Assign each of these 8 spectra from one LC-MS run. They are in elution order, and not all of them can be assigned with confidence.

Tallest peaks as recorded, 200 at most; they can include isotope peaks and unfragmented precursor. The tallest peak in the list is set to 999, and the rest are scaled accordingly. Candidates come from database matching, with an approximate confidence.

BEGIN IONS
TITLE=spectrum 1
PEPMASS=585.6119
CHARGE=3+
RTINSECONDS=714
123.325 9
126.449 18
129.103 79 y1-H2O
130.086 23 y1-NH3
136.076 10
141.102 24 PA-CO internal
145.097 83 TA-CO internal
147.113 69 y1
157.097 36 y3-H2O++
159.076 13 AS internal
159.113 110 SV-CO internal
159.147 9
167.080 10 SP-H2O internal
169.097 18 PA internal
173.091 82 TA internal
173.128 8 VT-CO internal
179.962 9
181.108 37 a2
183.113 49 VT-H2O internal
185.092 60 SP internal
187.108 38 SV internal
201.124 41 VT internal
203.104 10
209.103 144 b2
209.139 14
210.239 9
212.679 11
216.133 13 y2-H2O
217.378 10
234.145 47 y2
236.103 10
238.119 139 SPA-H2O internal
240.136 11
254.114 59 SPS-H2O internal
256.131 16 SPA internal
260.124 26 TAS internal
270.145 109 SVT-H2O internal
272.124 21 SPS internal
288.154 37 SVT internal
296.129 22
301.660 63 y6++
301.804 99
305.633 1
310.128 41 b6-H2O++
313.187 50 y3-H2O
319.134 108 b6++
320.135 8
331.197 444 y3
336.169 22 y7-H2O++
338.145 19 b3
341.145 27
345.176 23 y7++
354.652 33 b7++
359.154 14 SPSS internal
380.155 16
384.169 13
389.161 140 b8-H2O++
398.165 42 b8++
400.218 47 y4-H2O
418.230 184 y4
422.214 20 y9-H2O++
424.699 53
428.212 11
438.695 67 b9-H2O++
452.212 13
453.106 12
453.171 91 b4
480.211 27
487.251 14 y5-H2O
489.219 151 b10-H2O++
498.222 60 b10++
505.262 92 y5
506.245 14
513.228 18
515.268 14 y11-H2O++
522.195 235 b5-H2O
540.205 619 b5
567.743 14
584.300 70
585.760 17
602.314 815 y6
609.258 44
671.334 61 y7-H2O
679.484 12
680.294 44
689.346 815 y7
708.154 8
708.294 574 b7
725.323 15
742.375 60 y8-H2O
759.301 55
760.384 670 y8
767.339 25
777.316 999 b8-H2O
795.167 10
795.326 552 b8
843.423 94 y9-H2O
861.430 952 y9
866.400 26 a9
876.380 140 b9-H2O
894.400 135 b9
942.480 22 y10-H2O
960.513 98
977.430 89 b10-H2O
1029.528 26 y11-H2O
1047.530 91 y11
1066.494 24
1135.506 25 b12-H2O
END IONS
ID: HAEDSPASVTASPSSPSK [confident, 99%]

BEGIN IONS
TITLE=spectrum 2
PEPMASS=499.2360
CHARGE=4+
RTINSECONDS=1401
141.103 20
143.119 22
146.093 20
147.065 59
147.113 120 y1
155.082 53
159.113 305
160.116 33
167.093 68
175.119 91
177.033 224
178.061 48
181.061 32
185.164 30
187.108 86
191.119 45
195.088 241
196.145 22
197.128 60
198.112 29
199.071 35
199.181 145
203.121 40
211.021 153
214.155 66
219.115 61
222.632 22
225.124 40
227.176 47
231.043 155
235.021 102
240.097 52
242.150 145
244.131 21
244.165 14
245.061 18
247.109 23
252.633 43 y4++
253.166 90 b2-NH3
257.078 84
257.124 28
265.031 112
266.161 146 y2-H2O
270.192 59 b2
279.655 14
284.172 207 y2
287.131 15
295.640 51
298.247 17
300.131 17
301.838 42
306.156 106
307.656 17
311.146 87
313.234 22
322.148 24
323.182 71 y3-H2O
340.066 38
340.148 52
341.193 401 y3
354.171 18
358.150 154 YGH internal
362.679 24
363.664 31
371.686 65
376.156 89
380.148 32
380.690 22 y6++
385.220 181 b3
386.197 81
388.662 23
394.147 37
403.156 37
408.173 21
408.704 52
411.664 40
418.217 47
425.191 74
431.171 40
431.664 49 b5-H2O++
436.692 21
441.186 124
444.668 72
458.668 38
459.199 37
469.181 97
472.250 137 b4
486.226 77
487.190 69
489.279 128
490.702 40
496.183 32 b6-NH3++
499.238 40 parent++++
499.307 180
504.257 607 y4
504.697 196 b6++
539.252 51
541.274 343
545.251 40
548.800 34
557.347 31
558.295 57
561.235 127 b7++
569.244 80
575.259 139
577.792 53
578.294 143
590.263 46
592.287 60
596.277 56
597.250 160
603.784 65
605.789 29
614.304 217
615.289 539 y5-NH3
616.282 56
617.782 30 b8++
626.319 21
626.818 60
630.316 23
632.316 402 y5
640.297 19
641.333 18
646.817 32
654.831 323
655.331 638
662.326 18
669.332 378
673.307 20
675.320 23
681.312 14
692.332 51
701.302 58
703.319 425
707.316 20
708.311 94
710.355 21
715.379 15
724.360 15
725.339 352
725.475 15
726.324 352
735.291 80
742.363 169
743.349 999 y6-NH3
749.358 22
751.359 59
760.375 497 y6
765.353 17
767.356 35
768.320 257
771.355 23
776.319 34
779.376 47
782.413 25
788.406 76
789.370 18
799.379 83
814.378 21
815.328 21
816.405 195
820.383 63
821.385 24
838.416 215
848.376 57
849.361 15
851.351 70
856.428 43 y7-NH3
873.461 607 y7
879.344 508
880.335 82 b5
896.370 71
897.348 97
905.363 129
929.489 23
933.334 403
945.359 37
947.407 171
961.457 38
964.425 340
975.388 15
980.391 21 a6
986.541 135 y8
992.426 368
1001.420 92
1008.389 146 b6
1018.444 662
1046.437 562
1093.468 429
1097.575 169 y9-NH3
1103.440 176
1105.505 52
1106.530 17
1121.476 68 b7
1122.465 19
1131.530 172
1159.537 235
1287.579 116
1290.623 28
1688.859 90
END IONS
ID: IRDSC(gsh)QIIQQYGHK [fairly confident, 90%]

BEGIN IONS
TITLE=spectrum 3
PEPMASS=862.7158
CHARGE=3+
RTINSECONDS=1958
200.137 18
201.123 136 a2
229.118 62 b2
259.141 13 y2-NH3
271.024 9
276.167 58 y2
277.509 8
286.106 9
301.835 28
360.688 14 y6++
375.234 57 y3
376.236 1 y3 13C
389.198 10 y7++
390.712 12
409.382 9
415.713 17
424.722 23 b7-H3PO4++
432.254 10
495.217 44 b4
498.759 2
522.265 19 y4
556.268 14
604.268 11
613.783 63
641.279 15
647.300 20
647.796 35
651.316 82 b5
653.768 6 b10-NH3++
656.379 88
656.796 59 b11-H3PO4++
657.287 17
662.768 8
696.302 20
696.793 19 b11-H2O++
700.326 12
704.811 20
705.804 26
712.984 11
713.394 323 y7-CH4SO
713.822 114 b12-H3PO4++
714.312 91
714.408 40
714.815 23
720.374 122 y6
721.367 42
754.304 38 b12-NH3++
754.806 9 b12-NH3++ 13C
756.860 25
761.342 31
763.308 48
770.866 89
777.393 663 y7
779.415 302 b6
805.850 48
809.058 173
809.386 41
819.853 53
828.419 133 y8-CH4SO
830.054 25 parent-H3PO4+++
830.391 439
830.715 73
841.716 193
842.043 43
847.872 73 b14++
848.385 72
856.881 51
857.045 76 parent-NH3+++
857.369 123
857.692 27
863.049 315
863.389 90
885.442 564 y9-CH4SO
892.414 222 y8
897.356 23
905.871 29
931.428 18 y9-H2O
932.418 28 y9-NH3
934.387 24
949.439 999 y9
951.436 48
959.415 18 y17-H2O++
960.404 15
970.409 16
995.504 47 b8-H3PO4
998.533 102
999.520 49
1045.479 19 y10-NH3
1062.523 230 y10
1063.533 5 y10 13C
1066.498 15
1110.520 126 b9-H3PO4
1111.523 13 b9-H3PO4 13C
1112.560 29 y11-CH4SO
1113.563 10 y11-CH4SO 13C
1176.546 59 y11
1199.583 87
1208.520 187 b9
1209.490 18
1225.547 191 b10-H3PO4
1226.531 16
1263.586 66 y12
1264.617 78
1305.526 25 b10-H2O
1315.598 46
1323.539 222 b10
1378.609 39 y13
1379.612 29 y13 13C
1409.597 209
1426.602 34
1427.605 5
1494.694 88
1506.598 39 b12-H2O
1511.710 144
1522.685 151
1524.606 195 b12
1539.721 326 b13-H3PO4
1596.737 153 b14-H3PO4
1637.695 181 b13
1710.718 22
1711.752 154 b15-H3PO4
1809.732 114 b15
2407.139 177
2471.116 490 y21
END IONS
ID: DLEHRKS(ph)FDDSNLGDGPTM(ox)VTR [fairly confident, 95%]

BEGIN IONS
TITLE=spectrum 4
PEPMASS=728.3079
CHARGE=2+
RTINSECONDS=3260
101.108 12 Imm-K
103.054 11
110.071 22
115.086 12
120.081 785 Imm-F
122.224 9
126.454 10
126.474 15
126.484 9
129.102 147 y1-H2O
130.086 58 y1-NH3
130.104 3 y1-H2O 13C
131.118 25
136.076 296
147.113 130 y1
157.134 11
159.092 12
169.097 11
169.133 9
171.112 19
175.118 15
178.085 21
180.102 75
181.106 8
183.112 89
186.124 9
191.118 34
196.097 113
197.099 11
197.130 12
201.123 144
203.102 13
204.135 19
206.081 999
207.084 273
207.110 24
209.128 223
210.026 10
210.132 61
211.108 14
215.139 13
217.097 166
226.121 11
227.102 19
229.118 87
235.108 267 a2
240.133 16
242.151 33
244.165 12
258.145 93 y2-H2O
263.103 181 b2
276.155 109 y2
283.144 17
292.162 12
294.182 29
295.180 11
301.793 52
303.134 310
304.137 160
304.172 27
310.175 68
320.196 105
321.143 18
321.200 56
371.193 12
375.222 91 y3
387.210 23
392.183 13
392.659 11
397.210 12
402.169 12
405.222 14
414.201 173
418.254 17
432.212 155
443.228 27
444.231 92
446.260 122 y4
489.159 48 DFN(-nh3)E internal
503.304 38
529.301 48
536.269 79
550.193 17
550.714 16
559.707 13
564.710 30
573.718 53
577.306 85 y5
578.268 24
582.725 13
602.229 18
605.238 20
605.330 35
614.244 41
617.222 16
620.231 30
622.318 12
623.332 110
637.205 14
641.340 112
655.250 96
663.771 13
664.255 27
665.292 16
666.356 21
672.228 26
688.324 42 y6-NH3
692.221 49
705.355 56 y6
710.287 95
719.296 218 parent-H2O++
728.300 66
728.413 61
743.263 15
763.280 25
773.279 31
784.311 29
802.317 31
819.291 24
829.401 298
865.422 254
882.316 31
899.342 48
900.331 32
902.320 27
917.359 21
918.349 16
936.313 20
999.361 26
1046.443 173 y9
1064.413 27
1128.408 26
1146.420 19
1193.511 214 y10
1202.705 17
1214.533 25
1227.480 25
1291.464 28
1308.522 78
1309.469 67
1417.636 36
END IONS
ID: FDFN(-nh3)EDQMAVEK [leaning, 70%]

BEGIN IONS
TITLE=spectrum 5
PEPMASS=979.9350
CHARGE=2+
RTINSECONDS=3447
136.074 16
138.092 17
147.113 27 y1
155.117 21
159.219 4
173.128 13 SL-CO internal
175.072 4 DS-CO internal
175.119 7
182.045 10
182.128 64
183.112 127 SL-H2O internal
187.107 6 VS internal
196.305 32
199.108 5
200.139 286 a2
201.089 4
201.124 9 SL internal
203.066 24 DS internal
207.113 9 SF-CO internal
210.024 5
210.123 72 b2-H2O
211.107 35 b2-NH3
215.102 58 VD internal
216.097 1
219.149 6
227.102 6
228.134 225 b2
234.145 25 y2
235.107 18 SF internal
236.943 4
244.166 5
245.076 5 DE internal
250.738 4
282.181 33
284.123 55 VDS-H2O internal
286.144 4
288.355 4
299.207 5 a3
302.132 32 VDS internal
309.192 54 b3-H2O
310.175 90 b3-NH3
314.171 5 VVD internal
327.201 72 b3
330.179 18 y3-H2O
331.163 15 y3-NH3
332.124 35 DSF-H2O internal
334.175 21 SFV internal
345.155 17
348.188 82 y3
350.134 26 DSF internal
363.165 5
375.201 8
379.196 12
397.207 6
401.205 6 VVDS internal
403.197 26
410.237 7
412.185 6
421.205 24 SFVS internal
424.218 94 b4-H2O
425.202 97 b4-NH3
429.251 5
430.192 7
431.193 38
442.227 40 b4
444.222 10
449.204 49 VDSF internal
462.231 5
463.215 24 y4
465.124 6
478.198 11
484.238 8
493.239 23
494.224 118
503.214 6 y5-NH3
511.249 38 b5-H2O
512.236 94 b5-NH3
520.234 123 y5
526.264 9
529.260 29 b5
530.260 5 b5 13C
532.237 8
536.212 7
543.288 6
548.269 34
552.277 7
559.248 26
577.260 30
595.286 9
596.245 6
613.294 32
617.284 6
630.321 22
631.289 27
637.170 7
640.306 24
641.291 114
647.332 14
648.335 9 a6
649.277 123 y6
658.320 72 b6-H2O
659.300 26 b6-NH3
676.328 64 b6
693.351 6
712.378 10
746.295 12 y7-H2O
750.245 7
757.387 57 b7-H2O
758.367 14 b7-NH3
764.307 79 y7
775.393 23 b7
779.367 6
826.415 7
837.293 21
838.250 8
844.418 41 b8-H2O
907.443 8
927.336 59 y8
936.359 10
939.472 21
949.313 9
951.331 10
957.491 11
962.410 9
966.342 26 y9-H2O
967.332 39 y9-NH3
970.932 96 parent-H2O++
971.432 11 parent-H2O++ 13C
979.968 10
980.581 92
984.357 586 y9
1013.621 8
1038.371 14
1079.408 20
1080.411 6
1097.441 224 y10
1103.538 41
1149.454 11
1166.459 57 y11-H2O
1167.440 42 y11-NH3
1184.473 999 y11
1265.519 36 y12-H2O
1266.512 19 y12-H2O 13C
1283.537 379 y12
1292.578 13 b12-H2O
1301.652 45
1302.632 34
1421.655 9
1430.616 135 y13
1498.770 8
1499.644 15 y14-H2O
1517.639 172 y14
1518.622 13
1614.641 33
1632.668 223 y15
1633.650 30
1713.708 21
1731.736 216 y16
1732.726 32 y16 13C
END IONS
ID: QVVDSFVSLGM(diox)DEGDNSK [fairly confident, 90%]

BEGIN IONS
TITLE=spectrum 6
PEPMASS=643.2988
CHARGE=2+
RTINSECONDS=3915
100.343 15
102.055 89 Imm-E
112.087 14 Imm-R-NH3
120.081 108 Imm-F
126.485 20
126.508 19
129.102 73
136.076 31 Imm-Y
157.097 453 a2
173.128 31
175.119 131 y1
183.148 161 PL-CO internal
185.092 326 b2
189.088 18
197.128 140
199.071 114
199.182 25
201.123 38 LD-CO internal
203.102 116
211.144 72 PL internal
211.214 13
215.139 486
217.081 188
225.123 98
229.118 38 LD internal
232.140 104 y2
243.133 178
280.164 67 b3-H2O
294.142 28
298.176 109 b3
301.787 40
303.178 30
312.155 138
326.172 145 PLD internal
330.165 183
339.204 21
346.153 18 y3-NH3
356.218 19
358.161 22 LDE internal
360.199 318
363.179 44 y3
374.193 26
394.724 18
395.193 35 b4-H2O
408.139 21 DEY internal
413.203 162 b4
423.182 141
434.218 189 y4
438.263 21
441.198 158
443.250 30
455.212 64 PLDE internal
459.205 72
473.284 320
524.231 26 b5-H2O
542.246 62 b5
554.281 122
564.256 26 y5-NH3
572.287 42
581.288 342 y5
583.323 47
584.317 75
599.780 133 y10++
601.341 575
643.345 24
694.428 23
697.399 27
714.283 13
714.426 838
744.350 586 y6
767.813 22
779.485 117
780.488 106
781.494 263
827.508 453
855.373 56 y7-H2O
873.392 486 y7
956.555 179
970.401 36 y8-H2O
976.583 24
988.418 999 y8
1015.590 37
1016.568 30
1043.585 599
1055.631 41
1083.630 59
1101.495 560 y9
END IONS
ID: SPLDEYFAMGR [confident, 99%]

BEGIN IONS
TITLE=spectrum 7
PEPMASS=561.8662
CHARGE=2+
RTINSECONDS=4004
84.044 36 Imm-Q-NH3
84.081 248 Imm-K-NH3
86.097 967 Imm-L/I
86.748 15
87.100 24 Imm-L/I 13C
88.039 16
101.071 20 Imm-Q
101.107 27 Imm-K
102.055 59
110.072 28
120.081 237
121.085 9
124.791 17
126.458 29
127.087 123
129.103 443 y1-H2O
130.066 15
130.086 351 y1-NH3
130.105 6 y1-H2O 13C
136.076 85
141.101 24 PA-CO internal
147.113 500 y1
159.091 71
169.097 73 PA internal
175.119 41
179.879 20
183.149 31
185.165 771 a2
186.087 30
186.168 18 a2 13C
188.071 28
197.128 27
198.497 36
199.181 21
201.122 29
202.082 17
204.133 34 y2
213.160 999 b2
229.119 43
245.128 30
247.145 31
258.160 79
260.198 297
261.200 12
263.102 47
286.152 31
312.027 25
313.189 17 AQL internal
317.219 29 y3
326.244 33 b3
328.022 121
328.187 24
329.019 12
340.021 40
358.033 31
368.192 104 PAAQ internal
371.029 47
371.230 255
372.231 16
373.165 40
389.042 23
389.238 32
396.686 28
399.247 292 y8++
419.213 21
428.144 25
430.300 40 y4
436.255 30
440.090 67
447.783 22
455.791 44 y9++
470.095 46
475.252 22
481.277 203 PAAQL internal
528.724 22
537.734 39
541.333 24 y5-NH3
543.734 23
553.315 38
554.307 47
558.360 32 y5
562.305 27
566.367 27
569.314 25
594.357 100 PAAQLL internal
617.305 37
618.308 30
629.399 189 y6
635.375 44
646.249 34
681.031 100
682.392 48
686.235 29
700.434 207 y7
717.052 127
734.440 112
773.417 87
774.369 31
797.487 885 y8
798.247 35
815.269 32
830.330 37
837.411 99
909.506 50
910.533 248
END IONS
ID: VLLPAAQLLGK [confident, 99%]

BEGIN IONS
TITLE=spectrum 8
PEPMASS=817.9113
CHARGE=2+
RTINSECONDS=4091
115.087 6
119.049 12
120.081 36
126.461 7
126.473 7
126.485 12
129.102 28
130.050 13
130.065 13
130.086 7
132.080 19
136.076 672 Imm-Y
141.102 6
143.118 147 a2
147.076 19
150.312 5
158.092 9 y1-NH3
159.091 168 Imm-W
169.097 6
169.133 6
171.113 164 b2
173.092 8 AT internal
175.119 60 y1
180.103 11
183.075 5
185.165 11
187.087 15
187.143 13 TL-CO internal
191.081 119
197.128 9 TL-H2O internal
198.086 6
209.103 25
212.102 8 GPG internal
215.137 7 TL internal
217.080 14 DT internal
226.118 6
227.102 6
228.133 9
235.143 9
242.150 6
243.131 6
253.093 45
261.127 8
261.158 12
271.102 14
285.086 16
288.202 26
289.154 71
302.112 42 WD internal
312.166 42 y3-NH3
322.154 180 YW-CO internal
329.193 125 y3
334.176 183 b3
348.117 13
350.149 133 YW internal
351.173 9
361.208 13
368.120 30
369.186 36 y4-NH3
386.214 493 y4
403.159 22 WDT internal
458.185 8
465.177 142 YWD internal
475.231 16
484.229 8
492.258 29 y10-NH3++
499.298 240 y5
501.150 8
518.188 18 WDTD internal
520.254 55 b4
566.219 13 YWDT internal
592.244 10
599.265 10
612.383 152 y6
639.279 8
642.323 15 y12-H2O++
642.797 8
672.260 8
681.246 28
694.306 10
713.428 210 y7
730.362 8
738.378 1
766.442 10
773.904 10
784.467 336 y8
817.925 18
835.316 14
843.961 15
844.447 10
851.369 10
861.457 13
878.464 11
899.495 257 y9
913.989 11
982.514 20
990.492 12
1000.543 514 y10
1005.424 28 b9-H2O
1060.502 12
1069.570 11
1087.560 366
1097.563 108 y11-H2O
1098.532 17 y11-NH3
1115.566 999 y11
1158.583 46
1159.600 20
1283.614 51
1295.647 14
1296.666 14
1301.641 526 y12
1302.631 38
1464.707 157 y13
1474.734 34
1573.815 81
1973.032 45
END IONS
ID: AVYWDTDATLLGPGR [confident, 99%]

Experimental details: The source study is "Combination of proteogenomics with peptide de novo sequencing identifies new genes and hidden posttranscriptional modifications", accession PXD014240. Organism: Sordaria macrospora. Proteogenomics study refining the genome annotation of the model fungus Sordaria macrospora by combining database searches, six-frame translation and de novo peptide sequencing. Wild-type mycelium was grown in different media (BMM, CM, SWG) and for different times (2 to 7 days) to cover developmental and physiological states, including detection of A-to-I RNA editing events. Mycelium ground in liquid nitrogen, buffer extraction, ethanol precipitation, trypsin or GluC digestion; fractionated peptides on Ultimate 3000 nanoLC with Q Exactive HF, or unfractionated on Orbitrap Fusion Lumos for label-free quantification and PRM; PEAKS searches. Recorded for this sample: strain: R19027 (wild type); genotype: wild type; genome: PRJNA391581; material: mycelium; time: 7 days; medium: BMM liquid medium; method: trypsin digestion, pH 8. Protein cleavage by trypsin.